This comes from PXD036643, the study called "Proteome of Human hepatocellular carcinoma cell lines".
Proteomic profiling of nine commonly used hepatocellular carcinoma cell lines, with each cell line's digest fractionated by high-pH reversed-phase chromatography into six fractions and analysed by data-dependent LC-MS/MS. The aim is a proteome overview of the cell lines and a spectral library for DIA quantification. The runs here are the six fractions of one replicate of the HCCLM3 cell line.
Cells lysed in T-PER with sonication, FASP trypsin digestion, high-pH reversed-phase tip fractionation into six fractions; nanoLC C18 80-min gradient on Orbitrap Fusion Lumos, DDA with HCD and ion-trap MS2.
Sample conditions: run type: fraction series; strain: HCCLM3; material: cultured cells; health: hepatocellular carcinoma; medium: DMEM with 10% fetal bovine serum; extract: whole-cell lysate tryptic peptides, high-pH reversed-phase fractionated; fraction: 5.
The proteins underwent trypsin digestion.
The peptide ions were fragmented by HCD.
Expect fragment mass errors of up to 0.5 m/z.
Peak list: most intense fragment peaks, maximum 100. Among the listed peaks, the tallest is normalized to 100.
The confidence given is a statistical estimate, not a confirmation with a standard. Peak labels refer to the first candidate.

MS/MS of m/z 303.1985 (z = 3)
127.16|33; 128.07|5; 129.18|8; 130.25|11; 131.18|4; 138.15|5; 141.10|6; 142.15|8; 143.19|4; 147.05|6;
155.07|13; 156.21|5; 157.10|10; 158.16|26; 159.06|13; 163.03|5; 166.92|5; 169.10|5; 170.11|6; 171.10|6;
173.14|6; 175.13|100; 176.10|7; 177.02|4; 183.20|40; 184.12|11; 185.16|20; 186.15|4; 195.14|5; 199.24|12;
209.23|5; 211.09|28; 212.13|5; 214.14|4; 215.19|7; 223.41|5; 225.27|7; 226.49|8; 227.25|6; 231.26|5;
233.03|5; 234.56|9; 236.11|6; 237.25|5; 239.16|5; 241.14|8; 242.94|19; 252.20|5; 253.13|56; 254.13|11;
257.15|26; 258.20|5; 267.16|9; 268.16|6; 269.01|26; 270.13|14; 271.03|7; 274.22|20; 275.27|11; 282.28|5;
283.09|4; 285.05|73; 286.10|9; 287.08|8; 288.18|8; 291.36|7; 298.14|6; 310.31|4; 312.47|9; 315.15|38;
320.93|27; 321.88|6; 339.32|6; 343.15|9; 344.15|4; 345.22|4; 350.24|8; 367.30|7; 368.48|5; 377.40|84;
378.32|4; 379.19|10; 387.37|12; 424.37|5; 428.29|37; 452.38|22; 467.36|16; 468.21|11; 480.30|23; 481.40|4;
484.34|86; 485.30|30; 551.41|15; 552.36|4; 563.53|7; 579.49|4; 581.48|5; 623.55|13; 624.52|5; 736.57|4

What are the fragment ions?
{"175.13": "y1 +R", "274.22": "y2 +V", "387.37": "y3 +I", "484.34": "y4 +P", "242.94": "y4(2+)", "320.93": "y5(2+) +R", "377.40": "y6(2+) +I", "155.07": "b2 +GP", "424.37": "b4 +IR", "157.10": "y1-H2O", "158.16": "y1-NH3", "257.15": "y2-NH3", "127.16": "a2", "485.30": "y4 isotope"}

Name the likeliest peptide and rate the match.
  GPIRPIVR | 99%

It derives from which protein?
Large ribosomal subunit protein eL13 (RPL13, P26373), residues 53 to 60.